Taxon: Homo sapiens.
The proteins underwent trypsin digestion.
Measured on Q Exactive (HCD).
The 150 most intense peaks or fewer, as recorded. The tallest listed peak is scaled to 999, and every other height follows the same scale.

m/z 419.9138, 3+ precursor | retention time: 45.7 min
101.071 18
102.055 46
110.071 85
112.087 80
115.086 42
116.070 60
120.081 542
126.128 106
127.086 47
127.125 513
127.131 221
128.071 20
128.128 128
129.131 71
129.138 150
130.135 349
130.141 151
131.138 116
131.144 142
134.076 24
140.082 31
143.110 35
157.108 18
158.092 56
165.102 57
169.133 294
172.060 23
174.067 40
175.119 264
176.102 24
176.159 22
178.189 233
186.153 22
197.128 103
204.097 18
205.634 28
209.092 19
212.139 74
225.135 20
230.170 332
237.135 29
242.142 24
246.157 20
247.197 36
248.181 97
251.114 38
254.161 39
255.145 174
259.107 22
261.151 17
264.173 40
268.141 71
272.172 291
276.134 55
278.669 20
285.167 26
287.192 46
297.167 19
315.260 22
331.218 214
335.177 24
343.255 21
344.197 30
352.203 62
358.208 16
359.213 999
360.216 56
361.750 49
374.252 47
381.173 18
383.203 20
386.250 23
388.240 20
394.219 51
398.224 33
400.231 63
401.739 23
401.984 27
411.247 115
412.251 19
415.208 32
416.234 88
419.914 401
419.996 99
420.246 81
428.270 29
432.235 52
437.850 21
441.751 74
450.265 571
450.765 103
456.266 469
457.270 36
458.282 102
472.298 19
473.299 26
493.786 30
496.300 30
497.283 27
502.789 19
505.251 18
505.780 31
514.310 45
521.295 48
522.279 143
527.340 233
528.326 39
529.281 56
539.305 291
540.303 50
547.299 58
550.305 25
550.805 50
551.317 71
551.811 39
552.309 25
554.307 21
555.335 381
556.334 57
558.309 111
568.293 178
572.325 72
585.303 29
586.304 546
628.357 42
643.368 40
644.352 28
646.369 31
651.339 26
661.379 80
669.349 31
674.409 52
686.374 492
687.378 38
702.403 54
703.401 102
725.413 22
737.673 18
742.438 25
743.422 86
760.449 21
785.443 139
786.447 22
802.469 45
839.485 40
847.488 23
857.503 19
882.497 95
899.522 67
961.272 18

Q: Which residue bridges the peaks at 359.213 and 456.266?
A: Difference 97.053, in line with proline (P) (residue mass 97.053).

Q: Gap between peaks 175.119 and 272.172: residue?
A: The gap comes to 97.053. The residue that fits is proline (P), residue mass 97.053.

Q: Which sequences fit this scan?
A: (tmt)-EPVFQRPR
Confidence: very strong, 99%

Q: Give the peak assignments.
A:
- 175.12: y1
- 272.17: y2
- 428.27: y3
- 278.67: y4²⁺
- 703.40: y5
- 352.20: y5²⁺
- 802.47: y6
- 401.74: y6²⁺
- 899.52: y7
- 450.27: y7²⁺
- 359.21: b1
- 456.27: b2
- 555.34: b3
- 702.40: b4
- 493.79: b6²⁺
- 157.11: y1-H2O
- 158.09: y1-NH3
- 254.16: y2-H2O
- 255.15: y2-NH3
- 411.25: y3-NH3
- 539.31: y4-NH3
- 686.37: y5-NH3
- 785.44: y6-NH3
- 882.50: y7-NH3
- 441.75: y7-NH3²⁺
- 331.22: a1
- 527.34: a3
- 674.41: a4
- 419.91: parent³⁺
- 169.13: PV-CO internal
- 197.13: PV internal
- 276.13: FQ internal
- 285.17: QR internal
- 344.20: PVF internal
- 432.24: FQR internal
- 628.36: PVFQR internal
- 725.41: PVFQRP internal
- 101.07: immonium Q
- 102.06: immonium E
- 112.09: immonium R-NH3
- 120.08: immonium F
- 230.17: whole tag
- 126.13: reporter
- 127.13: reporter
- 127.13: reporter
- 128.13: reporter
- 129.13: reporter
- 129.14: reporter
- 130.14: reporter
- 130.14: reporter
- 131.14: reporter
- 131.14: reporter
- 360.22: b1 M+1
- 412.25: y3-NH3 M+1
- 420.25: parent³⁺ M+1
- 450.77: y7²⁺ M+1
- 457.27: b2 M+1
- 556.33: b3 M+1
- 687.38: y5-NH3 M+1
- 786.45: y6-NH3 M+1